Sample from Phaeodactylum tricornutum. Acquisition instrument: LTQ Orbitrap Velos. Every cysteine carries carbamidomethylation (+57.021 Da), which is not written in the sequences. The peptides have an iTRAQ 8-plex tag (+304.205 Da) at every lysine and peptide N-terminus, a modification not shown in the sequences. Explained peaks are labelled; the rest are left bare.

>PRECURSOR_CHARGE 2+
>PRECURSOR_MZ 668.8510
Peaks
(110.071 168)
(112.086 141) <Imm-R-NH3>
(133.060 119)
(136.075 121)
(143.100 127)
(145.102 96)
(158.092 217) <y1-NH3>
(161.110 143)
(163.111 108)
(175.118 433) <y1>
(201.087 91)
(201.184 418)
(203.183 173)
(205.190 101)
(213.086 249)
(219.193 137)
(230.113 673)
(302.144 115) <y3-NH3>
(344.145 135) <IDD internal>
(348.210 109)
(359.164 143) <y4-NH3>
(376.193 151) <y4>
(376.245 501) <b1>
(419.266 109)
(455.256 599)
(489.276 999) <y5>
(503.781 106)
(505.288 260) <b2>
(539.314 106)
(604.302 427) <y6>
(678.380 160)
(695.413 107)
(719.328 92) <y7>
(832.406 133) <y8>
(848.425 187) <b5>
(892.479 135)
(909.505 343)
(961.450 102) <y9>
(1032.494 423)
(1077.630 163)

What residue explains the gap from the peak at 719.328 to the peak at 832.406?
They sit 113.078 apart, and that matches leucine or isoleucine (L/I) (residue mass 113.084).

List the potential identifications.
AEIDDIGSGR - 99%

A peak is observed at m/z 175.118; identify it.
Assignment for m/z 175.118: y1, i.e. the last residue (R), charge 1+.